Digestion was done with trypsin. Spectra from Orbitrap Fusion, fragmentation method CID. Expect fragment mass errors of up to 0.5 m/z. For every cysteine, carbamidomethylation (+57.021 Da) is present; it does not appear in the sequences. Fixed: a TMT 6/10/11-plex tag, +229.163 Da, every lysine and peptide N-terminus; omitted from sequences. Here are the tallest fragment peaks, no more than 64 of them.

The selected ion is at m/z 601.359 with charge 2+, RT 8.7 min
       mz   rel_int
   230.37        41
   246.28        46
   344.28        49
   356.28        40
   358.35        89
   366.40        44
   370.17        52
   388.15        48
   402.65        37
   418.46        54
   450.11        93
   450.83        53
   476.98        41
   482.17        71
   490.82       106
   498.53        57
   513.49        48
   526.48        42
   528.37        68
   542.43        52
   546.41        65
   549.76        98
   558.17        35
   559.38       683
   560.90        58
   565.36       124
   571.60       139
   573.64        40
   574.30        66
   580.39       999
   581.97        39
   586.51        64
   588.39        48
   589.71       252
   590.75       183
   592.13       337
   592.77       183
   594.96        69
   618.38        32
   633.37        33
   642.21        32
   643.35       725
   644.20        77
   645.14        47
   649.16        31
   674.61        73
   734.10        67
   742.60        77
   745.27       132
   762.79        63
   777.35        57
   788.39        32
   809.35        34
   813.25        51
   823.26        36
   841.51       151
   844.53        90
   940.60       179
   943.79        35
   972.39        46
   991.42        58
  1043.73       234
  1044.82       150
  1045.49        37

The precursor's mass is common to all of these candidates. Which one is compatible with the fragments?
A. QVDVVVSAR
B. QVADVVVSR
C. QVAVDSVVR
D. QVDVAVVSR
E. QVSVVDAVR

Candidate B. Matched b and y ions: 4 for A, 11 for B, 7 for C, 7 for D and 7 for E.

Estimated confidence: 0.99
What each peak is:
y5 559.38
y7 745.27
y8 844.53
b1 358.35
b3 528.37
b4 643.35
b5 742.60
b6 841.51
b7 940.60
y3-NH3 344.28
y5-NH3 542.43
precursor-H2O++ 592.13
b4 isotope 644.20